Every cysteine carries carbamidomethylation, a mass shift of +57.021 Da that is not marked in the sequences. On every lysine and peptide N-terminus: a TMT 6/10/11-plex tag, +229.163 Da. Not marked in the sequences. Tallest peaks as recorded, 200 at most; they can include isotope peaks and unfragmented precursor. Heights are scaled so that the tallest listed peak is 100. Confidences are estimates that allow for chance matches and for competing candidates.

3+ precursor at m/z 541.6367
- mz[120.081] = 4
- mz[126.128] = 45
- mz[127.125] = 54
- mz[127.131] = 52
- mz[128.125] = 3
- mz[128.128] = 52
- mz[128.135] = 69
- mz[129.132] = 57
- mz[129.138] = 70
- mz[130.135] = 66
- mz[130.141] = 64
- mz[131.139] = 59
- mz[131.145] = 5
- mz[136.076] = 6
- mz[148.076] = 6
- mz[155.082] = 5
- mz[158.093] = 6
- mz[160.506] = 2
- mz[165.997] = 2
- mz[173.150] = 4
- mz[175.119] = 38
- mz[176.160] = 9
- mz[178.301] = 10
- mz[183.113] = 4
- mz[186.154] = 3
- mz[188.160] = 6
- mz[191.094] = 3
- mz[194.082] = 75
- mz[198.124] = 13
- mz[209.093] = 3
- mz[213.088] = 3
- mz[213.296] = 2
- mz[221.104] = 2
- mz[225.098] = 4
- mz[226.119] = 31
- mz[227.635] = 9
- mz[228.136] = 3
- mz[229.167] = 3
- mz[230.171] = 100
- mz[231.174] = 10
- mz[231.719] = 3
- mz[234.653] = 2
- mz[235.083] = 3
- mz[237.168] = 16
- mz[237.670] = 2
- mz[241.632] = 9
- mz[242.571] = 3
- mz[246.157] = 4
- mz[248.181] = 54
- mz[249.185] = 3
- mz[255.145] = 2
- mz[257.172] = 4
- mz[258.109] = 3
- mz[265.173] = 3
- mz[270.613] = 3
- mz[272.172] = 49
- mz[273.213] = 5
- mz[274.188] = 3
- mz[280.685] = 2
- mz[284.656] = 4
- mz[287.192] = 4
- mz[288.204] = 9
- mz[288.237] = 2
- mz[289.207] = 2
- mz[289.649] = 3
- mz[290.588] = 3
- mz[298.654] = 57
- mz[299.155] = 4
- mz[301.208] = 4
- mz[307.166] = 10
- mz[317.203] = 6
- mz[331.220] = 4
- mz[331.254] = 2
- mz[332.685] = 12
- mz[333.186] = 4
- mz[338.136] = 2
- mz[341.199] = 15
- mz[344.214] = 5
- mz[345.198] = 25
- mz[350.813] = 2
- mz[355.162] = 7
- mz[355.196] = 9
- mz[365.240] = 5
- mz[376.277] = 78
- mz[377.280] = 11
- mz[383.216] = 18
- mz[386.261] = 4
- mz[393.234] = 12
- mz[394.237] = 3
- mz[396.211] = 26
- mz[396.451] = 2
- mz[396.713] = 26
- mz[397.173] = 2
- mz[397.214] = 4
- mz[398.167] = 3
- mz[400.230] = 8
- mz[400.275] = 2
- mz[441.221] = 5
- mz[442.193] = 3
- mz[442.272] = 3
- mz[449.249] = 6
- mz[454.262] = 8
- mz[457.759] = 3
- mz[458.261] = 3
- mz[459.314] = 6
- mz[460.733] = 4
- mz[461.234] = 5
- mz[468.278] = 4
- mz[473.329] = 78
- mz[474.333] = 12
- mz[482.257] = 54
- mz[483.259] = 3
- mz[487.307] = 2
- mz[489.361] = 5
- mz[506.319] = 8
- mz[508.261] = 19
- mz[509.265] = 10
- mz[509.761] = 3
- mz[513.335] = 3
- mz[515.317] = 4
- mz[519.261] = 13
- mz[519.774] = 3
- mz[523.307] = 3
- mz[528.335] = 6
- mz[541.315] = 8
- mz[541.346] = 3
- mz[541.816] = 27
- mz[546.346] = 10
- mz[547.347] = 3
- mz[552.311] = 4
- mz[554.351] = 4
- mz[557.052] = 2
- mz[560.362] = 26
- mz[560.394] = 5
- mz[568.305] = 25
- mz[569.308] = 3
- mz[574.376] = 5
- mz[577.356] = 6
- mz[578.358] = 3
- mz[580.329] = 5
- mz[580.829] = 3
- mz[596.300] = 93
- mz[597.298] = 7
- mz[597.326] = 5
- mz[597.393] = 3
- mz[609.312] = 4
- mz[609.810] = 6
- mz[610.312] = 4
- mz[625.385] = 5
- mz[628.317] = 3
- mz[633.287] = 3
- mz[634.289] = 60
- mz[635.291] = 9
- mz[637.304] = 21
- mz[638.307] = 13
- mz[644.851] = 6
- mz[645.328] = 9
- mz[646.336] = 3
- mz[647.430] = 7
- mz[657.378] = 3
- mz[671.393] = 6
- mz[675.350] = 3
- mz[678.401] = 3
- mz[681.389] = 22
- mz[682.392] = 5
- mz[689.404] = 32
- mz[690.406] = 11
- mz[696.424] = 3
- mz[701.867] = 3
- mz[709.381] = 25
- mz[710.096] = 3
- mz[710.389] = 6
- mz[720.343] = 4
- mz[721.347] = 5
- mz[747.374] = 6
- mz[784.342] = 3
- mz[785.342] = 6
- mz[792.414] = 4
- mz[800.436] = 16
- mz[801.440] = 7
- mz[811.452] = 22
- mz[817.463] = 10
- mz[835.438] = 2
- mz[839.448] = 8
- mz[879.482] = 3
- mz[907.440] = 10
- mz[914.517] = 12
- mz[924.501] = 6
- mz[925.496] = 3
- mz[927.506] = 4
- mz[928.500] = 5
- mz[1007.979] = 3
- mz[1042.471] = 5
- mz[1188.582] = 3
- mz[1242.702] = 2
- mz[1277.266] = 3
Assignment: DHNIPQESPK (99%)
Monoisotopic mass: 1621.8830 Da; Share of listed intensity explained: 61%; From protein: Myosin-10 (Myh10, Q5SV64); Residues: 207-216; Order not fixed by the main ion series: none
Peak annotations: whole tag 230.171, b(3) 596.300, y(2) 473.329, y(1) 376.277, reporter ion 129.138, reporter ion 128.135, reporter ion 130.135, reporter ion 130.141, reporter ion 131.139, b(3)++ 298.654, reporter ion 129.132, b(2) 482.257, reporter ion 127.125, reporter ion 128.128, reporter ion 127.131, y(3)-NH3++ 272.172, reporter ion 126.128, y(4) 689.404, int(PQ) 226.119, y(3) 560.362, b(4) 709.381, b(1) 345.198, a(3) 568.305, a(4) 681.389, y(5)-NH3 800.436, y(2)++ 237.168, int(PQ-CO) 198.124, y(6) 914.517, y(2) 13C 474.333, y(4) 13C 690.406, y(1) 13C 377.280, whole tag 13C 231.174, y(5) 817.463, b(2)++ 241.632, b(4)++ 355.196, a(2) 454.262, y(5)-H2O++ 400.230, y(5)-NH3 13C 801.440, b(3) 13C 597.298, int(PQE) 355.162, y(6)-NH3++ 449.249, b(4) 13C 710.389, y(4)-H2O 671.393, a(1) 317.203, a(4) 13C 682.392, reporter ion 131.145, b(3)++ 13C 299.155, int(NI) 228.136, b(2) 13C 483.259, y(6)++ 457.759, y(6)++ 13C 458.261, int(PQES) 442.193, reporter ion 128.125, int(QE) 258.109, a(3) 13C 569.308, b(3)-H2O++ 289.649, y(2)++ 13C 237.670, y(3)++ 280.685

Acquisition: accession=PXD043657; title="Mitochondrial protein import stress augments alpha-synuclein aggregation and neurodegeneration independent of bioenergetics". Species sampled: Mus musculus. Proteolysis was carried out with trypsin. Spectra were acquired on Orbitrap Fusion Lumos.